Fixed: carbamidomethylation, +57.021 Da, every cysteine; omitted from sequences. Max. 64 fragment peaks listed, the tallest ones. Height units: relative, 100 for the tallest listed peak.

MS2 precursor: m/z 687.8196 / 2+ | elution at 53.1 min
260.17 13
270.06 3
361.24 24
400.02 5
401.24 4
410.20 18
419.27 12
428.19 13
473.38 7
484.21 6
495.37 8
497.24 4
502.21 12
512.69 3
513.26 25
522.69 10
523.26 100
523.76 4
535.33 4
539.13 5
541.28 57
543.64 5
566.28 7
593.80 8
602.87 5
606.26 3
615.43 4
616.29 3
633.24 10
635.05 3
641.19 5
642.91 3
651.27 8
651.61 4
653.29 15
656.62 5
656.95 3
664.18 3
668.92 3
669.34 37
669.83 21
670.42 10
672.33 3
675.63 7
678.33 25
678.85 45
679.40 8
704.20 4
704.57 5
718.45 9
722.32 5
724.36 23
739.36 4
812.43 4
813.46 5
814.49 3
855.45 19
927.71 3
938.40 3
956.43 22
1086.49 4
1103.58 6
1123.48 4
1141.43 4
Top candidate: IGTFTMASM[+15.9949]GQSK
Certainty: very strong
Alternatives: none
Modifications: oxidation on M9
Intensity explained: 30%
Backbone bonds with an ion: 7 of 12
Organism: Prymnesium parvum
Measured neutral mass: 1373.625 Da
Identified fragments:
260.17 13 ?
270.06 3 ?
361.24 24 ?
400.02 5 ?
401.24 4 ?
410.20 18 ?
419.27 12 y4 or b4
428.19 13 y8²⁺
473.38 7 ?
484.21 6 ?
495.37 8 ?
497.24 4 ?
502.21 12 b5-H2O
512.69 3 ?
513.26 25 ?
522.69 10 ?
523.26 100 ?
523.76 4 ?
535.33 4 ?
539.13 5 ?
541.28 57 ?
543.64 5 ?
566.28 7 y5
593.80 8 ?
602.87 5 y11²⁺
606.26 3 ?
615.43 4 ?
616.29 3 ?
633.24 10 b6-H2O
635.05 3 ?
641.19 5 ?
642.91 3 ?
651.27 8 b6
651.61 4 ?
653.29 15 y6
656.62 5 ?
656.95 3 ?
664.18 3 ?
668.92 3 ?
669.34 37 ?
669.83 21 ?
670.42 10 ?
672.33 3 ?
675.63 7 ?
678.33 25 ?
678.85 45 prec-H2O²⁺
679.40 8 ?
704.20 4 ?
704.57 5 ?
718.45 9 ?
722.32 5 b7
724.36 23 y7
739.36 4 ?
812.43 4 ?
813.46 5 ?
814.49 3 ?
855.45 19 y8
927.71 3 ?
938.40 3 ?
956.43 22 y9 or b9
1086.49 4 y10-NH3
1103.58 6 y10
1123.48 4 b11-H2O
1141.43 4 b11

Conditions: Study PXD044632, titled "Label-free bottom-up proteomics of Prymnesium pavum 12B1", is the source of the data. Taxonomy: Prymnesium parvum. Sample conditions: strain: 12B1; material: lyophilized cell pellet; extract: tryptic peptides (urea/SDS lysate). Protease: trypsin. The instrument in this experiment was Orbitrap Fusion; ions were fragmented by CID. MS2 resolution: low (0.5 m/z tolerance).